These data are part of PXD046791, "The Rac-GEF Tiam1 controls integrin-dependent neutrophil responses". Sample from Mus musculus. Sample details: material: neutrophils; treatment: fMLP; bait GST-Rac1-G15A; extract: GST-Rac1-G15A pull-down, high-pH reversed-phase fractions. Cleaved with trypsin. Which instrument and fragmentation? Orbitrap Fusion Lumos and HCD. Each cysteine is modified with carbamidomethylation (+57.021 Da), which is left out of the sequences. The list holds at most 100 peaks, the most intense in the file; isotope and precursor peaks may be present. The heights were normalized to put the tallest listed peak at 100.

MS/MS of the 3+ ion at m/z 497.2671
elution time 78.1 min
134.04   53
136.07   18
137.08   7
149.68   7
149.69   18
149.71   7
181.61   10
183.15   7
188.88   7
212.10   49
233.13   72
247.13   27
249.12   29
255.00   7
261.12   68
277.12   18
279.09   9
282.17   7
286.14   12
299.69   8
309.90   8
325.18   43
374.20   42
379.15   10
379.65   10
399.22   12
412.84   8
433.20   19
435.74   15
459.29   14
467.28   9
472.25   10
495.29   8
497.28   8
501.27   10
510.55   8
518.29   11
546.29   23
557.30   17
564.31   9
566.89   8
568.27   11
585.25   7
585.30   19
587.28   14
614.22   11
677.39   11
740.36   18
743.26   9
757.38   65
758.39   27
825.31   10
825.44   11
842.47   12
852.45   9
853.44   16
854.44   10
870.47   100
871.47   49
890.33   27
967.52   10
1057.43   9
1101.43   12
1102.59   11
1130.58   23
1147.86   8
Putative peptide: LGLDFPNLPYLID
Probability correct: 99%
Next best: none
Molecular formula: C72H108N14O20; Calculated mass: 1488.7864 Da; Bond coverage: 8 of 12; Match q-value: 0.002; Precursor neutral mass: 1488.779 Da
Annotated peaks:
  870.47 b8
  757.38 b7
  134.04 y1
  871.47 b8 13C
  325.18 internal-PNL
  374.20 internal-LPY
  758.39 b7 13C
  247.13 y2
  1130.58 b10
  546.29 b5
  433.20 internal-GLDF
  585.30 internal-PNLPY
  136.07 imm Y
  740.36 b7-NH3
  853.44 b8-NH3
  286.14 internal-GLD
  842.47 a8
  399.22 b4
  518.29 a5
  1102.59 a10
  967.52 b9
  472.25 internal-FPNL
  854.44 b8-NH3 13C
  852.45 b8-H2O